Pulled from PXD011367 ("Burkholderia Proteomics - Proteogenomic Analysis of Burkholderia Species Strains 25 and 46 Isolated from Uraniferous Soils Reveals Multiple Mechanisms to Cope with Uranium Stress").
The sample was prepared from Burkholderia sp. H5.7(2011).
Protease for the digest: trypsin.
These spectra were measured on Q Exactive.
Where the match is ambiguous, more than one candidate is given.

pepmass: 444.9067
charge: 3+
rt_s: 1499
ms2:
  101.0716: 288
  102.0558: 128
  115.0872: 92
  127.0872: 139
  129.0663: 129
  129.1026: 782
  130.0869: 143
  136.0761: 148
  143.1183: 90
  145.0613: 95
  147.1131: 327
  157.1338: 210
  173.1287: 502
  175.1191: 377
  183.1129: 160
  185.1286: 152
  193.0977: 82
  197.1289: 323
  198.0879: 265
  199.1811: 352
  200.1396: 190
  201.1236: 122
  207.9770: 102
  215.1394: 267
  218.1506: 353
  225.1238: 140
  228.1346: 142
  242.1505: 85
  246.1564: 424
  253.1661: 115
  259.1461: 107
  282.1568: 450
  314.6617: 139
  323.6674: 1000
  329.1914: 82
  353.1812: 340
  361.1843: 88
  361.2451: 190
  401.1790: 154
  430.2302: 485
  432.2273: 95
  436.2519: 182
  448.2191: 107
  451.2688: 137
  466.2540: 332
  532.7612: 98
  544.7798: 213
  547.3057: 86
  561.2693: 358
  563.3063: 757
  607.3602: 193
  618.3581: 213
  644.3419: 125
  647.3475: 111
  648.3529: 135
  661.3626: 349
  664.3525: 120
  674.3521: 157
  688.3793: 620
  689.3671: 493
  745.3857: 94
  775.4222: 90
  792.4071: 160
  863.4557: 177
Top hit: ELQVAGATPPH(cam)R [fair]
Peak annotations: 563.3063 y4, 282.1568 y4^2, 175.1191 y1, 353.1812 b3-H2O, 466.2540 y3, 101.0716 imm(Q), 215.1394 a2, 863.4557 y8, 792.4071 y7, 228.1346 int VAG, 225.1238 b2-H2O, 102.0558 a1, 664.3525 y5, 432.2273 y8^2